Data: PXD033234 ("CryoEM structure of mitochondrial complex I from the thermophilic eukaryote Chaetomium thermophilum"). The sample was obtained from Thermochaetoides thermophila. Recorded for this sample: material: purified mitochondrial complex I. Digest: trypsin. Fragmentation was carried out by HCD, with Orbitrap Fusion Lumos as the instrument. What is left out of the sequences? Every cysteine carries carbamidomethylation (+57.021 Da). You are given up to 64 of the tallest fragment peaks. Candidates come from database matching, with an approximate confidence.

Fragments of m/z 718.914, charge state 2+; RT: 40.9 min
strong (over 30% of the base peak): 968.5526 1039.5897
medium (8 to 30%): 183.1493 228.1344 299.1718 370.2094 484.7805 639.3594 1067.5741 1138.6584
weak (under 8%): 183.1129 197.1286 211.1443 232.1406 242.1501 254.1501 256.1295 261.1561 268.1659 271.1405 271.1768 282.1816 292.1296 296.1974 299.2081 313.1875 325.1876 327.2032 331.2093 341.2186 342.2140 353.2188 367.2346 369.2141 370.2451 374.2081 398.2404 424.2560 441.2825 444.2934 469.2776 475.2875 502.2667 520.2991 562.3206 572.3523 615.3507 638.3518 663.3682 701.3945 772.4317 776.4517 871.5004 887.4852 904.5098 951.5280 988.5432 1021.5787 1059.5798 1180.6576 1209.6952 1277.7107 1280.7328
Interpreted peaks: 197.1286 (int. PV), 228.1344 (b3), 232.1406 (y2), 242.1501 (int. QL), 268.1659 (int. VAP), 271.1768 (a4), 299.1718 (b4), 313.1875 (int. AAVA), 331.2093 (y3), 341.2186 (int. QLV), 367.2346 (int. VAPV), 370.2451 (a5), 398.2404 (b5), 441.2825 (a6), 444.2934 (y4), 469.2776 (b6), 484.7805 (y9++), 520.2991 (y10++), 572.3523 (y5), 638.3518 (int. PVAEQL), 701.3945 (y6), 772.4317 (y7), 871.5004 (y8), 951.5280 (y9-NH3), 968.5526 (y9), 1021.5787 (y10-H2O), 1039.5897 (y10), 1138.6584 (y11), 1209.6952 (y12), 1280.7328 (y13)
Peptide call: GVAAVAPVAEQLVGR
Estimated probability: 0.99
Modified residues: none | Molecular formula: C63H109N19O19 | Calculated mass: 1435.8147 Da | Bond coverage: 12 of 14 | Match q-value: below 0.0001 | Species: Chaetomium thermophilum | Residues the ladder does not order: G1-V2, G14-R15